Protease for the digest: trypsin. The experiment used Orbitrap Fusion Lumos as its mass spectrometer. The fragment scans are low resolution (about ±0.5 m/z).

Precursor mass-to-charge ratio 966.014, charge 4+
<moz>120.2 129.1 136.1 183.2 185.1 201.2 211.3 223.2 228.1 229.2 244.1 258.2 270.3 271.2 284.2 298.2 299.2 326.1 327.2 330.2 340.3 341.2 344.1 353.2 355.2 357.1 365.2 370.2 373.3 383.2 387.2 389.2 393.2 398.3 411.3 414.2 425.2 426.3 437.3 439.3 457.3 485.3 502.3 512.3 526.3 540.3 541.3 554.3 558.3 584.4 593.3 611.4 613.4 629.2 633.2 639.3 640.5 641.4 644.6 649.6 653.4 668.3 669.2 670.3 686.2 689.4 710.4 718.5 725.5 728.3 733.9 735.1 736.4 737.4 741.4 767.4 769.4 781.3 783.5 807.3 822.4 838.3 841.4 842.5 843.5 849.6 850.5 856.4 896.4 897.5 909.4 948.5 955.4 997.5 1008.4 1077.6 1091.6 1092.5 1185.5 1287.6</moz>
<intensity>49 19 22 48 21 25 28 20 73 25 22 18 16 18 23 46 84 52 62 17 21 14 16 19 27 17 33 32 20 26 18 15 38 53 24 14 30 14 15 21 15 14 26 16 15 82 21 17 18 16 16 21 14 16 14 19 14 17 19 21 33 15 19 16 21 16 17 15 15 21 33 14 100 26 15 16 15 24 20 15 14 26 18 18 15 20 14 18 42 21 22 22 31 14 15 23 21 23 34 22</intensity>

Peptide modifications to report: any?
The answer is no.

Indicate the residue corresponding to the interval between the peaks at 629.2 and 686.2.
It works out to 57.0, which fits glycine (G) (residue mass 57.0).

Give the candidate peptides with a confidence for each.
EPALFAGLDHATGDAVIPIDVDLQDPIEVIPHLIEK
Estimated confidence: very high, 99%
Lower-ranked matches: none close

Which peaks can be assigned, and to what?
120.2 is imm. F | 298.2 is b3 | 389.2 is y3 | 393.2 is b4-H2O | 411.3 is b4 | 485.3 is y4-NH3 | 502.3 is y4 | 526.3 is b10²⁺ | 540.3 is b5-H2O | 541.3 is b5-H2O iso1 | 558.3 is b5 | 611.4 is b6-H2O | 629.2 is b6 | 639.3 is y5 | 644.6 is y11²⁺ | 668.3 is b7-H2O | 686.2 is b7 | 733.9 is b15²⁺ | 736.4 is y6 | 737.4 is y6 iso1 | 781.3 is b8-H2O | 783.5 is b16²⁺ | 849.6 is y7 | 850.5 is y7 iso1 | 896.4 is b9-H2O | 897.5 is b9-H2O iso1 | 948.5 is y8 | 1077.6 is y9 | 1287.6 is y11 or b25²⁺

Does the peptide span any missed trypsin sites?
It has none.